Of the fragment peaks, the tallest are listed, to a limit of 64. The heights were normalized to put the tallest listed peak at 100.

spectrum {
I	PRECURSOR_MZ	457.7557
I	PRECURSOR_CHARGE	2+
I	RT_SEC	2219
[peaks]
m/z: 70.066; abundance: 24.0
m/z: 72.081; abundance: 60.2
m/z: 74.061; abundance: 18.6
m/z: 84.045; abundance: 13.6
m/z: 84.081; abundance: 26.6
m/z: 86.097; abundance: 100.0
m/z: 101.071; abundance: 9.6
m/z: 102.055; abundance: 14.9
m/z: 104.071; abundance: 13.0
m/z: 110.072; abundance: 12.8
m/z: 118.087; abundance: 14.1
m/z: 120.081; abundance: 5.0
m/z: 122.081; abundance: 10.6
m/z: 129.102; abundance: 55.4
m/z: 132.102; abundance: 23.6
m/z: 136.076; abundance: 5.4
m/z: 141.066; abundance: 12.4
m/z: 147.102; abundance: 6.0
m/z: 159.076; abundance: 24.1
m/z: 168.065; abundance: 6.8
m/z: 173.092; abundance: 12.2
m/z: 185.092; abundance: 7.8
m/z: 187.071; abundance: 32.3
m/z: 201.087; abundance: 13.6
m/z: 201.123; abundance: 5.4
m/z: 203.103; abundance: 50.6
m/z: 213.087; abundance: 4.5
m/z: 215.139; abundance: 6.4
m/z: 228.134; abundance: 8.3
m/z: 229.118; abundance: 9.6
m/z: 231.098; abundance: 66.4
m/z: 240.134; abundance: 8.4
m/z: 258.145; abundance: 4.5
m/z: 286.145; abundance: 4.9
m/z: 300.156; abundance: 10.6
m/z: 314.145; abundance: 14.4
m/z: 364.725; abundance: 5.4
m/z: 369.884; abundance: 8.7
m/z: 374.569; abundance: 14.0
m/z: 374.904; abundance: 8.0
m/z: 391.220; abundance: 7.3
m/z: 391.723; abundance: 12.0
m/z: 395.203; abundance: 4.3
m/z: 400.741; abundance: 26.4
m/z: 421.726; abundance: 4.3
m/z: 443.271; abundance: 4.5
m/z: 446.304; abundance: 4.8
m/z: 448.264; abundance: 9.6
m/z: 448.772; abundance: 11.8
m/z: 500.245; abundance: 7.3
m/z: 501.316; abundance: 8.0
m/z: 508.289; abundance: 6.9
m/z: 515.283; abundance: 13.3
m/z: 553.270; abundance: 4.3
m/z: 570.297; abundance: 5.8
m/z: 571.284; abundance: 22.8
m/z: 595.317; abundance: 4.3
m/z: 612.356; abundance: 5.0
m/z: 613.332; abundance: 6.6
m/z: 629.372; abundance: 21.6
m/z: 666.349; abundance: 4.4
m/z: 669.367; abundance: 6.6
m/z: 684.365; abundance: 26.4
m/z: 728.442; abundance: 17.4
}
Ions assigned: y1 +V 118.087, y4 +RVQ 501.316, y5 +Q 629.372, y6 +V 728.442, y6(2+) 364.725, b2 +GE 187.071, b3 +V 286.145, b5 +QR 570.297, b6 +V 669.367, y2-18 228.134, y2-17 229.118, b5-17 553.270, a2 159.076, a3 258.145, imm. V 72.081, imm. E-18 84.045, imm. Q 101.071, imm. E 102.055
Candidates, best first:
* GEVQRVQV (near certain)
Monoisotopic mass: 913.4981 Da | Mass error: -1.4 ppm | Matched intensity: 27% | Taxon: Homo sapiens | Precursor neutral mass: 913.497 Da | Residues whose order the peaks leave open: G1-E2

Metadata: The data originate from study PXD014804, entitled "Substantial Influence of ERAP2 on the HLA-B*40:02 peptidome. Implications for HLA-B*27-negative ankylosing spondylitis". The analysed material came from Homo sapiens. Conditions of this sample: strain: HMy2.C1R transfected with HLA-B*40:02; material: B lymphoblastoid cells; extract: HLA class I-bound peptides (W6/32 immunoaffinity, acid elution). Was there a digestion step? No, the peptides were measured without protease treatment. Measured on Q Exactive (HCD).